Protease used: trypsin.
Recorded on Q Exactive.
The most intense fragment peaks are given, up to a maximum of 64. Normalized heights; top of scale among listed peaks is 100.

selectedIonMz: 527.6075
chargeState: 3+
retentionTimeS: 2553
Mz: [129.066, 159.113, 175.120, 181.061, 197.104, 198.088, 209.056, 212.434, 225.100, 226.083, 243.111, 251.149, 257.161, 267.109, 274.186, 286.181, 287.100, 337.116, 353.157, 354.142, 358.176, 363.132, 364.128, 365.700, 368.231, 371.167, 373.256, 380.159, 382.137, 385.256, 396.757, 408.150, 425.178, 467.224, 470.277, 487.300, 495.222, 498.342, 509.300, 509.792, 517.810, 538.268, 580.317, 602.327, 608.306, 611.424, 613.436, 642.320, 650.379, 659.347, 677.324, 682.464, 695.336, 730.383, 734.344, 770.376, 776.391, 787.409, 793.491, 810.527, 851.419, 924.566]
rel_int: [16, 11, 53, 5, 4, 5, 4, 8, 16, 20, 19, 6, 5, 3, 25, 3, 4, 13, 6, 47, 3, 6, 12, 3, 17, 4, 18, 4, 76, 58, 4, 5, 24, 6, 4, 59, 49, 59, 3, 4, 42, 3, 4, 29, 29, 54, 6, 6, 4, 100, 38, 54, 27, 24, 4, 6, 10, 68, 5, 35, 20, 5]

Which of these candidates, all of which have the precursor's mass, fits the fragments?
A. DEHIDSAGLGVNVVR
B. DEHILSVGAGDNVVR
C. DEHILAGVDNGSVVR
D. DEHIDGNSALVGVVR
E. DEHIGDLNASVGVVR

Option: B; peptide: DEHILSVGAGDNVVR. Matching b and y ions: 6 for A, 14 for B, 6 for C, 5 for D and 5 for E.

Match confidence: 0.99
Peak labels:
659.35	y6
382.14	b3
787.41	y8
487.30	y4
175.12	y1
495.22	b4
354.14	a3
677.32	b6-H2O
608.31	b5
602.33	y5
695.34	b6
274.19	y2
730.38	y7
851.42	b8
373.26	y3
129.07	internal-GA
364.13	b3-H2O
776.39	b7-H2O
642.32	y6-NH3
770.38	y8-NH3
467.22	a4
251.15	internal-HI
257.16	y2-NH3
470.28	y4-NH3
287.10	internal-GDN
365.70	y7^2
267.11	internal-EH
Apparently also in the isolation window: QNQAILPLR (2+), giving b2 243.11, b3 371.17, y3 385.26, y4 498.34, y5 611.42, y6 682.46, y8 924.57